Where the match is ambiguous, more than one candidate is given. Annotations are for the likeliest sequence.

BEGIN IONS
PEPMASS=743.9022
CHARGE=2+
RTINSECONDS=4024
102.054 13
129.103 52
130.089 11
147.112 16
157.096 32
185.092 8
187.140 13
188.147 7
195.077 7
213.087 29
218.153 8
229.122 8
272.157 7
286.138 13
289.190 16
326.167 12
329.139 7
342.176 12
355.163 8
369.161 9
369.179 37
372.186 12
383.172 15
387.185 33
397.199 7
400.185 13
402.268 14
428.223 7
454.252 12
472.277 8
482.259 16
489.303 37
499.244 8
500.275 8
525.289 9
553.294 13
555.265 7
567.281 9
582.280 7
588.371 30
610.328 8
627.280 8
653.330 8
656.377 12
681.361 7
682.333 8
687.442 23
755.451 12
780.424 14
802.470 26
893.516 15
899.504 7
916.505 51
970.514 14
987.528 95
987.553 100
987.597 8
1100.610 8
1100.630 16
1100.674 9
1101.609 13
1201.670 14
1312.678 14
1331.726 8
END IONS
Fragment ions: 147.112 y1 +K, 218.153 y2 +A, 289.190 y3 +A, 402.268 y4 +L, 489.303 y5 +S, 588.371 y6 +V, 687.442 y7 +V, 802.470 y8 +D, 916.505 y9 +N, 987.553 y10 +A, 1100.630 y11 +I, 1201.670 y12 +T, 157.096 b2 +GV, 286.138 b3 +E, 387.185 b4 +T, 500.275 b5 +I, 272.157 y3-NH3, 472.277 y5-NH3, 970.514 y10-NH3, 369.179 b4-H2O, 482.259 b5-H2O, 553.294 b6-H2O, 129.103 a2, 400.185 int. ANDV, 102.054 E immonium
First choice: GVETIANDVVSLAAK
Assignment confidence: firm, 99%
Other candidates: none
Mods: none | Formula: C64H111N17O23 | Monoisotopic mass: 1485.8039 Da | Error: -9.4 ppm | Intensity explained: 56% | Bonds covered: 13 of 14 | Measured neutral mass: 1485.790 Da | Order taken from the database: G1-V2

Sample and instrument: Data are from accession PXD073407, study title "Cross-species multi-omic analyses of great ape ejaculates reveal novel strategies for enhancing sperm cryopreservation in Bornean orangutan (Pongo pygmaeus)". The study's record names Pan troglodytes and Pongo pygmaeus. Recorded for this sample: material: sperm cells. The sample was digested using trypsin. What were the spectra measured on? Orbitrap Fusion.